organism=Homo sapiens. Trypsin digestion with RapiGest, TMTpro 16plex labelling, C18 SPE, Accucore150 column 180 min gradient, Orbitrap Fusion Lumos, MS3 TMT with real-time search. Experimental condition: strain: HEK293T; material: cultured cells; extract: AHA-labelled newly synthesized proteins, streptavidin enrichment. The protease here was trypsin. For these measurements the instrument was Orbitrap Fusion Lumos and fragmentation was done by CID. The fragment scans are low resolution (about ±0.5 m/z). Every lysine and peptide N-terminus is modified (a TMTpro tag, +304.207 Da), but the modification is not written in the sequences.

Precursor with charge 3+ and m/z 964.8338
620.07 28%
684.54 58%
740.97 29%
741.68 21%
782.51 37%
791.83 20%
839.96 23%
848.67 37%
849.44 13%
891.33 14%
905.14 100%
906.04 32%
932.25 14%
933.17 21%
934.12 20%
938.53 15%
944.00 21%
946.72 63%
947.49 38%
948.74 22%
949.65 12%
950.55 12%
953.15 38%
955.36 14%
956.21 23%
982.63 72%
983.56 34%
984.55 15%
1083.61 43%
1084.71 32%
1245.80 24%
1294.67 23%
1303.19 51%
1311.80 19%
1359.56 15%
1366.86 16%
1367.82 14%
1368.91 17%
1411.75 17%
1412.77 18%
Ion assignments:
mz,ion
982.63,y8
1083.61,y9
1311.80,y11
1412.77,y12
620.07,b7 2+
684.54,b8 2+
740.97,b9 2+
791.83,b10 2+
848.67,b11 2+
905.14,b12 2+
956.21,b13 2+
1245.80,b18 2+
1303.19,b19 2+
1359.56,b20 2+
955.36,b5-NH3
782.51,b10-H2O 2+
839.96,b11-H2O 2+
983.56,y8 isotope
1084.71,y9 isotope
Rank 1: NFYNEHEEITN(deam)LTPQQLIDLR
Assignment confidence: low, 50%
Next best: NFYNEHEEITNLTPQ(deam)QLIDLR, very low, 15%; NFYNEHEEITNLTPQQ(deam)LIDLR, very low, 10%; N(deam)FYNEHEEITNLTPQQLIDLR, very low, 5%
These differ only in where the modification sits.
Protein: ATP-dependent RNA helicase DDX42 (DDX42, Q86XP3)